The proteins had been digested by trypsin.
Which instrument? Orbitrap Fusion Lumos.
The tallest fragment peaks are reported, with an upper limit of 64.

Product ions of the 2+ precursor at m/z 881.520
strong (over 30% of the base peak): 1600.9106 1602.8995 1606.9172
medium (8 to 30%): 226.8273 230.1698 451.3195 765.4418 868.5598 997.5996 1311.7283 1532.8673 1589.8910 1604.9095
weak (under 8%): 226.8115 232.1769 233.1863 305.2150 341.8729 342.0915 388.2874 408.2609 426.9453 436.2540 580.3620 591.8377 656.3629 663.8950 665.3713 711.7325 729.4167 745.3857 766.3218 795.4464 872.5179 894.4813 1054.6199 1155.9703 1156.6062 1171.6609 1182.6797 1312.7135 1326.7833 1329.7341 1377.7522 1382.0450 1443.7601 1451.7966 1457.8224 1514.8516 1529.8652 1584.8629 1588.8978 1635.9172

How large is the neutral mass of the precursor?
A neutral mass of 1761.025 Da follows from (m/z − 1.00728) × 2.

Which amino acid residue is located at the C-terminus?
Residue: lysine (K).

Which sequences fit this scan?
(tmtpro)-MK(tmtpro)EGQEK(tmtpro)
Match probability: 99%

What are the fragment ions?
305.2150 (whole tag) | 408.2609 (a1) | 436.2540 (b1) | 451.3195 (y1) | 580.3620 (y2) | 591.8377 (b5^2+) | 656.3629 (b6^2+) | 663.8950 (y6^2+) | 765.4418 (y4) | 868.5598 (b2) | 872.5179 (p-H2O^2+) | 894.4813 (y5) | 997.5996 (b3) | 1054.6199 (b4) | 1182.6797 (b5) | 1311.7283 (b6) | 1326.7833 (y6)

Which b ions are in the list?
b1, b2, b3, b4, b5 and b6.

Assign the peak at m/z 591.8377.
m/z 591.8377 is identified as b5^2+, representing the first 5 residues (MKEGQ), charge 2+.

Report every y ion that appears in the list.
y1, y2, y4, y5 and y6.

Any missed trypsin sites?
1, namely after K2.